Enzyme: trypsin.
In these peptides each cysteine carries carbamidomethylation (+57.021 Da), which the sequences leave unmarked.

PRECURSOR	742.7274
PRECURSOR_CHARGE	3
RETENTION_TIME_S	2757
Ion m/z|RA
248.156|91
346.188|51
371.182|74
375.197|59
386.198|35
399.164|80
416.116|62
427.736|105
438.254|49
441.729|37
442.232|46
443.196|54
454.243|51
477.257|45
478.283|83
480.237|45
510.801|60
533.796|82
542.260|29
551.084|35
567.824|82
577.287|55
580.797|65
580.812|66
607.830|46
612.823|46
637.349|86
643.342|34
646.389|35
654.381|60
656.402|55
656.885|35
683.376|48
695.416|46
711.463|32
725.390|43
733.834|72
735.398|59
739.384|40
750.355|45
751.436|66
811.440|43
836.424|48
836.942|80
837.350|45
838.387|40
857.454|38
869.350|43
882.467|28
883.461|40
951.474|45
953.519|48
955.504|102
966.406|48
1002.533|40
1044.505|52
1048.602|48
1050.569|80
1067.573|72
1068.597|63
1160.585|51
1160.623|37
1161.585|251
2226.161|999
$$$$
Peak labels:
- 441.73: b8(2+)
- 442.23: b4
- 477.26: b9(2+)
- 533.80: b10(2+)
- 580.80: y10(2+)
- 637.35: y11(2+)
- 683.38: b6
- 695.42: b13(2+)
- 750.36: y6
- 811.44: b7
- 882.47: b8
- 953.52: b9
- 1048.60: b10-H2O
- 1160.59: y10
Suggested sequence: TPDKLQQAALPLLSN[+0.9840]AECKK
How sure: 30%
Precursor neutral mass: 2225.160 Da